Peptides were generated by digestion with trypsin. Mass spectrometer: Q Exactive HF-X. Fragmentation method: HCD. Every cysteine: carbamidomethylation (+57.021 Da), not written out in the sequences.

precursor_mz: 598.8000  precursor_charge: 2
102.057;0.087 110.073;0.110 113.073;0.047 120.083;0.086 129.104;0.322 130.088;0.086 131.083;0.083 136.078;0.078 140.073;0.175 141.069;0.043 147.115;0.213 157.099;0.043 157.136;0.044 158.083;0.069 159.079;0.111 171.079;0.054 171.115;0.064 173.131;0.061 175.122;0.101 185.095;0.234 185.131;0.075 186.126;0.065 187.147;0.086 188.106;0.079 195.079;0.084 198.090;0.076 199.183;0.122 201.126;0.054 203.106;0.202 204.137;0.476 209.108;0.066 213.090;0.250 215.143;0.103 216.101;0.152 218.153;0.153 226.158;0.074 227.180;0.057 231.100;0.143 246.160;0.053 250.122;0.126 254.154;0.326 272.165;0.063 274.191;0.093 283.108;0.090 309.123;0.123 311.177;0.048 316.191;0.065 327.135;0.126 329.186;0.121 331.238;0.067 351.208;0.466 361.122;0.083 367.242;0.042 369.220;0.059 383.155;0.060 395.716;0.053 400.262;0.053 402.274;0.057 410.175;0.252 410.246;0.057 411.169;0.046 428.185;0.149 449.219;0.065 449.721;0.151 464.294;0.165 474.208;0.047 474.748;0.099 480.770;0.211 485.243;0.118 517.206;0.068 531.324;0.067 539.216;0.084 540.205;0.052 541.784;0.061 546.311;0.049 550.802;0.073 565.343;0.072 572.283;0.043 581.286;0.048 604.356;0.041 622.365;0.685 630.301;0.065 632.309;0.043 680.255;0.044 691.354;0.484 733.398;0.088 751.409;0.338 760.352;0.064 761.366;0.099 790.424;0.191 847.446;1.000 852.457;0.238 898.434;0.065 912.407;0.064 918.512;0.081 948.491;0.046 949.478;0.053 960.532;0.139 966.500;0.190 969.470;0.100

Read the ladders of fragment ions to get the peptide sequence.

Charge 2+ and m/z 598.8000 put the neutral mass of the precursor at 1195.585 Da.

Beginning at water plus a proton (19.018), read the y ions from the C-terminus:
y1 147.115: +128.097 = K
y2 204.137: +57.022 = G
y3 351.208: +147.071 = F
y4 464.294: +113.086 = L/I
y5 565.343: +101.049 = T
y6 622.365: +57.022 = G
y7 751.409: +129.044 = E
y8 852.457: +101.048 = T
y9 966.500: +114.043 = N
Gap between the last y ion and the whole peptide (MH+): 230.09 = a gap consistent with E + T, or M + V

So far the sequence reads {230.09}NTEGTLFGK, with masses in place of the unread parts. Read L as L or I.

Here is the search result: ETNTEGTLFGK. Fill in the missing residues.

230.09 Da is ET, whose residues add up to 230.090.
Its calculated mass is 1195.572 Da, and the precursor gives 1195.585.

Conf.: 0.99
Peak identities: 147.115 y1; 204.137 y2; 351.208 y3; 464.294 y4; 565.343 y5; 622.365 y6; 751.409 y7; 852.457 y8; 966.500 y9; 231.100 b2; 129.104 y1-H2O; 130.088 y1-NH3; 186.126 y2-H2O; 604.356 y6-H2O; 733.398 y7-H2O; 948.491 y9-H2O; 949.478 y9-NH3; 474.748 y9-H2O++; 213.090 b2-H2O; 327.135 b3-H2O; 428.185 b4-H2O; 102.057 a1; 203.106 a2; 254.154 internal-GTL-H2O; 272.165 internal-GTL; 120.083 imm(F)